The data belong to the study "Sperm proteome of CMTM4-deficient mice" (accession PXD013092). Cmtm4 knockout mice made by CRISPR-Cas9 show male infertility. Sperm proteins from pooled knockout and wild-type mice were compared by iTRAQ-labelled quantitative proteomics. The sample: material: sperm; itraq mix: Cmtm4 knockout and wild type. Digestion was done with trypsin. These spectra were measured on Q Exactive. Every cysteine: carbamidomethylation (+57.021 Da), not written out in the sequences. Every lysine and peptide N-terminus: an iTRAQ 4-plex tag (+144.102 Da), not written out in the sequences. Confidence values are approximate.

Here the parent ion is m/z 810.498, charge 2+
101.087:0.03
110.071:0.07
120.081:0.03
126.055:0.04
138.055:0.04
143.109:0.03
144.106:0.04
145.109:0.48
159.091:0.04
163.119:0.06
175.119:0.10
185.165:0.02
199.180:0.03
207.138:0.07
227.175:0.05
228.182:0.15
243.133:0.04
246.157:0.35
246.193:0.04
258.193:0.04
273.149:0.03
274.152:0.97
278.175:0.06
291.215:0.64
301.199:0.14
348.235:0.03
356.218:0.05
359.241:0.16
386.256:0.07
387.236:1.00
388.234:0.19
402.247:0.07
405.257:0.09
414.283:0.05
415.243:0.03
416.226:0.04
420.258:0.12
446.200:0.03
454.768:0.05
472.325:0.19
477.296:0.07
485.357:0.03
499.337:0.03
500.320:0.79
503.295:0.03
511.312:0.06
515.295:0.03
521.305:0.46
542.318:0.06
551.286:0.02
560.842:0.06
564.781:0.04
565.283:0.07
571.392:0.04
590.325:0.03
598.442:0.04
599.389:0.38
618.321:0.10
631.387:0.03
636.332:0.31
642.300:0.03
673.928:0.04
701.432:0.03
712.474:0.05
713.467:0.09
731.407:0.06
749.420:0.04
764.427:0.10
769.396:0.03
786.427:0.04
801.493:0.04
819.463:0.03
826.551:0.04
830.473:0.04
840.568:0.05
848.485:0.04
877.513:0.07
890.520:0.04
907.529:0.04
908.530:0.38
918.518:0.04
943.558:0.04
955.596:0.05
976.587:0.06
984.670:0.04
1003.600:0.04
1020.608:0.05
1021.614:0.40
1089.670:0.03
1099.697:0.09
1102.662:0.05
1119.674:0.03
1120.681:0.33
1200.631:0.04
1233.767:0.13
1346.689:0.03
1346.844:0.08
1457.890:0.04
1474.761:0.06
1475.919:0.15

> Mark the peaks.
b2 387.236
b1 274.152
b3 500.320
y1 291.215
whole tag 145.109
y3 521.305
y6 1021.614
b4 599.389
y5 908.530
a1 246.157
y7 1120.681
y4 636.332
KD internal 388.234
a3 472.325
a2 359.241
y8 1233.767
y2 420.258
y4-H2O 618.321
b7 1099.697
y9 1346.844
y2-H2O 402.247
y6 2+ 511.312
y7 2+ 560.842
y5 2+ 454.768
y7-H2O 1102.662
II internal 227.175
b5 712.474
y6-H2O 1003.600
y5-H2O 890.520
IVIK internal 598.442
precursor-H2O 2+ 801.493
b6 984.670
y9 2+ 673.928
a4 571.392
II-CO internal 199.180
y3-H2O 503.295
VIK internal 485.357

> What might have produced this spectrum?
EIIVIKDTEK (prob. 0.99)

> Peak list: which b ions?
b1, b2, b3, b4, b5, b6 and b7.